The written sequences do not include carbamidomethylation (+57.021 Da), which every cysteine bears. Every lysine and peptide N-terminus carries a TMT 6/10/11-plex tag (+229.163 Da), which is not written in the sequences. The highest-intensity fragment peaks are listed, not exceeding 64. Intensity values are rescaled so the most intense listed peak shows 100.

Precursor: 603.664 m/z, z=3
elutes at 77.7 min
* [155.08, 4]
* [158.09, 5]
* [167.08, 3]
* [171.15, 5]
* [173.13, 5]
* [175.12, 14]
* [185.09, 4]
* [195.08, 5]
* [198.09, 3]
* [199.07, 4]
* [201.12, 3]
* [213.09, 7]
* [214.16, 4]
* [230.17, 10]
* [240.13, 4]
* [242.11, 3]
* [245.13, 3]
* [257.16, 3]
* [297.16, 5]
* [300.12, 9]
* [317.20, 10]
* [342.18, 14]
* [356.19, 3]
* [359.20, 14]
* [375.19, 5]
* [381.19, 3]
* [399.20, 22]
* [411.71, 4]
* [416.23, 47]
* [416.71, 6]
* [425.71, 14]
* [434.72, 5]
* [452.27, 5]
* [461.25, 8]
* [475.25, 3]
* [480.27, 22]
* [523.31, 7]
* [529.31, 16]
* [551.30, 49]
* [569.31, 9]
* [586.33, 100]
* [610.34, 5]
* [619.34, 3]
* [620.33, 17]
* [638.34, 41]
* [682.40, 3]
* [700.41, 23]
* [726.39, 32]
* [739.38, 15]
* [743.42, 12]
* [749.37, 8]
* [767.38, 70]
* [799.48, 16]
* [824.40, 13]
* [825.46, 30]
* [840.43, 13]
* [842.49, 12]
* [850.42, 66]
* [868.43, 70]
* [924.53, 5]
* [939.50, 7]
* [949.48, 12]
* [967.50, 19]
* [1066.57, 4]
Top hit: SYASETVVR[Deamidated]GLGPSR [highly likely, 90%]
Mods: citrullination on R9
Intensity explained: 84%
Backbone bonds with an ion: 13 of 14
Protein match: Glial fibrillary acidic protein (Gfap, P03995)
Residues: 12-26
Organism: Mus musculus
Neutral mass: 1807.970 Da
Fragment annotation: int. GP at 155.08; y1-NH3 at 158.09; int. PS-H2O at 167.08; int. TV-CO at 173.13; y1 at 175.12; int. PS at 185.09; int. TV at 201.12; intact tag at 230.17; int. GPS at 242.11; y2-NH3 at 245.13; int. VR[Deamidated] at 257.16; b1 at 317.20; y3-NH3 at 342.18; y3 at 359.20; y4-NH3 at 399.20; y4 at 416.23; a2 at 452.27; b2 at 480.27; a3 at 523.31; y5 at 529.31; b3 at 551.30; y6-NH3 at 569.31; y6 at 586.33; a4 at 610.34; b4-H2O at 620.33; b4 at 638.34; y7-NH3 at 726.39; a5 at 739.38; y7 at 743.42; b5-H2O at 749.37; b5 at 767.38; y8-NH3 at 825.46; a6 at 840.43; y8 at 842.49; b6-H2O at 850.42; b6 at 868.43; y9-NH3 at 924.53; a7 at 939.50; b7-H2O at 949.48; b7 at 967.50; b8 at 1066.57

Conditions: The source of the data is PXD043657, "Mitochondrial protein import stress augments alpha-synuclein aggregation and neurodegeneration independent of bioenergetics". The sample derives from Mus musculus. Sample conditions: material: spinal cord, Triton X-100 insoluble fraction; extract: 0.5% Triton X-100 insoluble fraction. Cleavage enzyme: trypsin. Instrument of acquisition: Orbitrap Fusion Lumos.